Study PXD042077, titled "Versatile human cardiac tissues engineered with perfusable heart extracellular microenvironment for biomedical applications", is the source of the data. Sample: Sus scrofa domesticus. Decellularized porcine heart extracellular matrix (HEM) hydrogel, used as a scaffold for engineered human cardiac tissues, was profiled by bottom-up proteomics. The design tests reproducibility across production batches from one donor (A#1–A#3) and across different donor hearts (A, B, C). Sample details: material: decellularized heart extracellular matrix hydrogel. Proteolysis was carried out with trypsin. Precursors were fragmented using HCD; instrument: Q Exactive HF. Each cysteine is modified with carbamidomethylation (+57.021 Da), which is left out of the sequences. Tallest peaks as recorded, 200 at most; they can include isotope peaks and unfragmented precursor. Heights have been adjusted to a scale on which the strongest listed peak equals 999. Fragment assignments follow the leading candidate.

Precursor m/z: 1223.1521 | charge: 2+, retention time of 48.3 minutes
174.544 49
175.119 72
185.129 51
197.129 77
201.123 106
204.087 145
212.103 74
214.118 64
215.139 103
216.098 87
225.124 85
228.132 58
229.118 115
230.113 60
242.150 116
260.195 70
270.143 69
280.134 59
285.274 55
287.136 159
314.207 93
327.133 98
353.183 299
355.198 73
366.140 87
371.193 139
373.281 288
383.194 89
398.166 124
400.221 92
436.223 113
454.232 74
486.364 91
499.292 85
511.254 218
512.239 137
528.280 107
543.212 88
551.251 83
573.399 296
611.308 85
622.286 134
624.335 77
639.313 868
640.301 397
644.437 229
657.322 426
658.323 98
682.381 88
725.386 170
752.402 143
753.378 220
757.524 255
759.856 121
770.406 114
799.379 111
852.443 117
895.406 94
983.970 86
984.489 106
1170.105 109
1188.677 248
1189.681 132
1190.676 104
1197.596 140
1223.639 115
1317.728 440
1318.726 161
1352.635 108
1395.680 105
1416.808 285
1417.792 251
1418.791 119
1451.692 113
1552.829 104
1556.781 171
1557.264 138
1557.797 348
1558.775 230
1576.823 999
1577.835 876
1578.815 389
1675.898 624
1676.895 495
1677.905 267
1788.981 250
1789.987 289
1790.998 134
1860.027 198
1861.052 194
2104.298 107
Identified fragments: 260.195 is y2, 373.281 is y3, 486.364 is y4, 573.399 is y5, 644.437 is y6, 757.524 is y7, 1188.677 is y11, 1317.728 is y12, 1416.808 is y13, 1576.823 is y14, 1675.898 is y15, 1788.981 is y16, 1860.027 is y17, 371.193 is b3, 657.322 is b6, 770.406 is b7, 225.124 is b2-H2O, 353.183 is b3-H2O, 454.232 is b4-H2O, 639.313 is b6-H2O, 640.301 is b6-NH3, 752.402 is b7-H2O, 753.378 is b7-NH3, 852.443 is b8-NH3, 215.139 is a2, 185.129 is AL internal, 201.123 is SI internal, 212.103 is QT-H2O internal, 216.098 is TN internal, 229.118 is VE internal, 230.113 is QT internal, 242.150 is LQ internal, 287.136 is TNA internal, 314.207 is SIL internal, 400.221 is TNAL internal, 658.323 is b6 13C, 1189.681 is y11 13C, 1190.676 is y11 13C2, 1318.726 is y12 13C, 1577.835 is y14 13C, 1676.895 is y15 13C, 1677.905 is y15 13C2, 1789.987 is y16 13C, 1790.998 is y16 13C2
Proposed peptides:
* ELQTNALVCVENTTDLASILIK (prob. 99%)
Modified residues: only the fixed ones
Elemental formula: C105H181N27O37S
Theoretical neutral mass: 2444.2832 Da
Cleavages seen: 14 of 21
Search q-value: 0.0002